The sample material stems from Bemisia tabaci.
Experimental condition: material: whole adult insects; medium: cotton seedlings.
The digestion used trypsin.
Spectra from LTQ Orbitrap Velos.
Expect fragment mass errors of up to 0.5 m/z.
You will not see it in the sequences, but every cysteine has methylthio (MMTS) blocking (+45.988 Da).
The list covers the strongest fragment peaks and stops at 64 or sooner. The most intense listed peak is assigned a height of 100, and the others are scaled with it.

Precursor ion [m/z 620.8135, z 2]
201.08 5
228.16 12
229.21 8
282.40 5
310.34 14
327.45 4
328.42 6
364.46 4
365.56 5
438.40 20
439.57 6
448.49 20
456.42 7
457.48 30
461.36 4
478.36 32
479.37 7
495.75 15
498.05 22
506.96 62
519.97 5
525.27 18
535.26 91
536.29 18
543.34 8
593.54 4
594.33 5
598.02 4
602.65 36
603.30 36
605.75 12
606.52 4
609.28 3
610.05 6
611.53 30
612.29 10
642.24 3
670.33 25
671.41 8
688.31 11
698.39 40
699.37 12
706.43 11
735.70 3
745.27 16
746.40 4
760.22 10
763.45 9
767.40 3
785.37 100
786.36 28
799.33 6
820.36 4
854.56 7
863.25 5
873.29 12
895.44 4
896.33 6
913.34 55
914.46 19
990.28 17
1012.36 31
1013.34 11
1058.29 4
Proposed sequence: EVVQSYGPSFK
Probability: 99%
Formula: C57H85N13O18
Calculated monoisotopic mass: 1239.6136 Da
Matched intensity: 68%
Bonds covered: 6 of 10
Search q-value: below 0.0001
Source protein: Saposin (BEMITA_LOCUS640, A0A9N9ZZJ1)
Protein positions: 806-816
Assigned peaks:
- 201.08: a2
- 310.34: b3-H2O
- 438.40: b4-H2O
- 439.57: b4-H2O M+1
- 456.42: b4
- 457.48: y8^2
- 461.36: y4-NH3
- 478.36: y4
- 479.37: y4 M+1
- 506.96: y9^2
- 525.27: b5-H2O
- 535.26: y5
- 536.29: y5 M+1
- 543.34: b5
- 611.53: precursor-H2O^2
- 688.31: b6-H2O
- 698.39: y6
- 699.37: y6 M+1
- 706.43: b6
- 745.27: b7-H2O
- 763.45: b7
- 767.40: y7-H2O
- 785.37: y7
- 786.36: y7 M+1
- 895.44: y8-H2O
- 896.33: y8-NH3
- 913.34: y8
- 914.46: y8 M+1
- 1012.36: y9
- 1013.34: y9 M+1